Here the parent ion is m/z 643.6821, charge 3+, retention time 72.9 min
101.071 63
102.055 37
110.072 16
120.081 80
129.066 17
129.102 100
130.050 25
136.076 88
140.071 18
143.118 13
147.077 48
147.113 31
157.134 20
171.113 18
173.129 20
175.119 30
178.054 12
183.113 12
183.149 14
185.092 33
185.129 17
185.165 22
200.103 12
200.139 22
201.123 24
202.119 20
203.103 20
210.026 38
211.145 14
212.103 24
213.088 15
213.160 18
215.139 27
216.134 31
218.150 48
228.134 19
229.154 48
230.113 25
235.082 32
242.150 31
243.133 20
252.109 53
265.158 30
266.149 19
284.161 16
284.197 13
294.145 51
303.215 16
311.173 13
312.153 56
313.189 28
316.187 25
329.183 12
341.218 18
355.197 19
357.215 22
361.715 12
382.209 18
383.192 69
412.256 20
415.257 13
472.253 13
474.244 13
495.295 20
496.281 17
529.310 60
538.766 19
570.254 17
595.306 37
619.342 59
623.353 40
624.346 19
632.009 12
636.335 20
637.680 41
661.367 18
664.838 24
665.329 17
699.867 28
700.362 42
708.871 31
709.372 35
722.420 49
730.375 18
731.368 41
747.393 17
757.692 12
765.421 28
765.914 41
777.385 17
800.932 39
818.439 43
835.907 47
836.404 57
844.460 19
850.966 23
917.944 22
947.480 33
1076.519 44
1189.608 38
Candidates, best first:
* QTVALQVLEEAQGSKEAK - 0.99
Modified residues: none
Formula: C82H141N23O30
Calculated mass: 1928.0215 Da
Bonds covered: 11 of 17
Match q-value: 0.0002
Explained peaks: 101.071 = a1+; 102.055 = Imm-E; 129.102 = y1-H2O+; 147.113 = y1+; 200.139 = y2-H2O+; 201.123 = y2-NH3+; 202.119 = a2+; 212.103 = b2-H2O+; 213.088 = b2-NH3+; 218.150 = y2+; 230.113 = b2+; 284.197 = int. VAL; 311.173 = b3-H2O+; 312.153 = b3-NH3+; 313.189 = int. ALQ; 329.183 = b3+; 341.218 = int. LQV; 382.209 = b4-H2O+; 383.192 = b4-NH3+; 412.256 = int. VALQ; 474.244 = y9++; 495.295 = b5-H2O+; 496.281 = b5-NH3+; 538.766 = y10++; 595.306 = y11++; 619.342 = y6+; 623.353 = b6-H2O+; 636.335 = y12-NH3++; 637.680 = prec-H2O+++; 699.867 = y13-H2O++; 700.362 = y13-NH3++; 708.871 = y13++; 709.372 = y13++ isotope; 722.420 = b7-H2O+; 730.375 = y7-NH3+; 747.393 = y7+; 800.932 = y15++; 818.439 = y8+; 947.480 = y9+; 1076.519 = y10+; 1189.608 = y11+

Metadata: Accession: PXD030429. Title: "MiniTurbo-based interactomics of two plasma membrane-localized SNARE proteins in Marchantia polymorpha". Origin (species): Marchantia polymorpha. Proteins were subjected to digestion with trypsin. Acquisition details: instrument Q Exactive, fragmentation HCD.